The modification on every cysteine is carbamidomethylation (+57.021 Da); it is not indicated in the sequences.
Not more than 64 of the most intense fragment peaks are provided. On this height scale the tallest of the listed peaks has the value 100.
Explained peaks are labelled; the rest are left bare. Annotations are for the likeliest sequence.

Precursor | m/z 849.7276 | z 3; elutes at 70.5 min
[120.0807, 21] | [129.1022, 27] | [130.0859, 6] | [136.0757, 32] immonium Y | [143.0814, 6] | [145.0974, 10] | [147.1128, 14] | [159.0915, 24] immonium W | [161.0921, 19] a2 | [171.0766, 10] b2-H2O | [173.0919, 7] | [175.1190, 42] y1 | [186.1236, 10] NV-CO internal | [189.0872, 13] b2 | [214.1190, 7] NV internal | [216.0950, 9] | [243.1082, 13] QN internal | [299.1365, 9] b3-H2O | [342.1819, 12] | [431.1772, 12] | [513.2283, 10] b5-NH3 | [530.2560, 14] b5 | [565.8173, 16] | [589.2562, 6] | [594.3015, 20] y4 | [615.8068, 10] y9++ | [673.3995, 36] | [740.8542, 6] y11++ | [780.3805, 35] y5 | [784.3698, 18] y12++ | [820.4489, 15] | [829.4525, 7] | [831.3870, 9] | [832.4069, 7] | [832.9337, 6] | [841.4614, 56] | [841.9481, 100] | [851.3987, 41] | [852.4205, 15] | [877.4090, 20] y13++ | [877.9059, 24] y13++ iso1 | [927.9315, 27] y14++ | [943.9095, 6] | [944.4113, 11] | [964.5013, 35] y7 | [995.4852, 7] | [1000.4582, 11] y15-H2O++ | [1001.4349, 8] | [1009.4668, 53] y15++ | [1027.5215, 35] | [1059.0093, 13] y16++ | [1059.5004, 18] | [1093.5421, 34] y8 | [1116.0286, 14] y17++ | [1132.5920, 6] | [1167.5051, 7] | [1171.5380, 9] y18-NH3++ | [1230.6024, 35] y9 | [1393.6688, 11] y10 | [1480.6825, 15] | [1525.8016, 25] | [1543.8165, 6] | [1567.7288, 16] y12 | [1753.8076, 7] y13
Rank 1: TSQNVYTWSSYHELAWYQQR (prob. 0.99)
Error: -0.2 ppm | Share of listed intensity explained: 51% | Bonds covered: 15 of 19 | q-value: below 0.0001 | Protein match: Ig-like domain-containing protein (A0A8C4DZ60) | Measured neutral mass: 2546.161 Da | Residues whose order the peaks leave open: T1-S2, L14-A15, Y17-Q19

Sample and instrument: The sample was obtained from Dicentrarchus labrax. Recorded for this sample: material: blood serum. Enzyme: trypsin. Instrument used: Orbitrap Exploris 480.